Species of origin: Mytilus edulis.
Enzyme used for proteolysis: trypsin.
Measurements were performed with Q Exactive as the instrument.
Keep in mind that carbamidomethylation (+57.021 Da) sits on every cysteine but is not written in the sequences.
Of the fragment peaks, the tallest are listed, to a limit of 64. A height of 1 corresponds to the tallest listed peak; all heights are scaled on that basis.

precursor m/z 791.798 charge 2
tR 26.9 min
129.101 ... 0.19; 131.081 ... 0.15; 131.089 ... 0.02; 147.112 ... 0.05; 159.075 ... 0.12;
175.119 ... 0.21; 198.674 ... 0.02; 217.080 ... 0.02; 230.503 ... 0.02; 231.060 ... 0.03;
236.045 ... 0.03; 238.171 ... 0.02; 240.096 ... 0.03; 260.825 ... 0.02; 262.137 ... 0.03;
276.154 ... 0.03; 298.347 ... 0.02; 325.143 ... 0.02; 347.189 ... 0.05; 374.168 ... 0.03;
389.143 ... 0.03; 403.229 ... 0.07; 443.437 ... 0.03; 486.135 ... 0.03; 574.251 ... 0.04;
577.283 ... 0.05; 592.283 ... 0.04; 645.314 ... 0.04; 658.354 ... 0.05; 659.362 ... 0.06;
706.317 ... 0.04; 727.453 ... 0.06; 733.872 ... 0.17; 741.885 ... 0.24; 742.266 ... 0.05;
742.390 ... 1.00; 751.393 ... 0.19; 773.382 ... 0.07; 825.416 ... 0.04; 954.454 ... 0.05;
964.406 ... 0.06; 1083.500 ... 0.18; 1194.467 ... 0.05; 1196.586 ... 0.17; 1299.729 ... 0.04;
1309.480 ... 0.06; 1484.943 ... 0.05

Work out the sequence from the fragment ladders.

Precursor: m/z 791.798; charge: 2+; neutral mass: 1581.581 Da.

y-ion series, C-terminus onward, starting at 19.018 (water plus a proton):
y1 147.112: +128.094 = K
y2 276.154: +129.042 = E
y3 347.189: +71.035 = A
y5 577.283: +230.094 = possibly E + T, or M + V
y6 706.317: +129.034 = E
y8 964.406: +258.089 = perhaps E + E
y10 1194.467: +230.061 = perhaps D + D
y11 1309.480: +115.013 = D
Remainder from the last y ion to MH+: 273.11 = possibly C(+57.02) + L/I, or S + W

Reading, N- to C-terminus: <273.11>D<230.061><258.089>E<230.094>AEK (unresolved stretches are given as masses).

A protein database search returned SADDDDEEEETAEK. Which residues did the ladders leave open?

273.11 Da is SAD, whose residues add up to 273.096.
230.061 Da is DD, whose residues add up to 230.054.
258.089 Da is EE, whose residues add up to 258.085.
230.094 Da is ET, whose residues add up to 230.090.
Whole peptide: calculated 1581.580 Da, measured 1581.581.

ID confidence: near certain
Explained peaks: y1-18 = 129.101 | a2 = 131.081 | y1 = 147.112 | b2 = 159.075 | y2 = 276.154 | y3 = 347.189 | y5 = 577.283 | y6 = 706.317 | y8 = 964.406 | y10 = 1194.467 | y11 = 1309.480